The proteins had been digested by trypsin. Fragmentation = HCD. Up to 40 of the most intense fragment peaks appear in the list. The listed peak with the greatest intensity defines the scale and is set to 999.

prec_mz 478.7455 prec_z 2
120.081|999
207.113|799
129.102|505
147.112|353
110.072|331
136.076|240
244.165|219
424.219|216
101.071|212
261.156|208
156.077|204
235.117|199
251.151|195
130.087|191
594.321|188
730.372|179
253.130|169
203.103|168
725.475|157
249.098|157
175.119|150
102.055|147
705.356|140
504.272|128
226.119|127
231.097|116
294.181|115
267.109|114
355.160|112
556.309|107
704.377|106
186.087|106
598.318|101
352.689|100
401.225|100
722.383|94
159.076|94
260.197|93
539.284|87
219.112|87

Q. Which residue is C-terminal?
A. It is lysine (K).

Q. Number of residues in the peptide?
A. Length: 8 residues.

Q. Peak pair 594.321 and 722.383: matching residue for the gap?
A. Peak-to-peak difference 128.062; matches glutamine (Q), residue mass 128.059.

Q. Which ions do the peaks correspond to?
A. y1 = 147.11 | y2 = 261.16 | y3 = 424.22 | y5 = 594.32 | y6 = 722.38 | y1-H2O = 129.10 | y1-NH3 = 130.09 | y6-NH3 = 705.36 | a2 = 207.11 | immonium Q = 101.07 | immonium F = 120.08 | immonium Y = 136.08

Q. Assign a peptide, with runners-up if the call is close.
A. SFQAVYNK, 0.99

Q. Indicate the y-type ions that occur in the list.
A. y1, y2, y3, y5 and y6.

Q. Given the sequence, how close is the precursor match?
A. Calculated m/z: 478.7454; error: +0.1 ppm.

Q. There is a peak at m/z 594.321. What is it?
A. m/z 594.321 represents y5, namely the last 5 residues (AVYNK), charge 1+.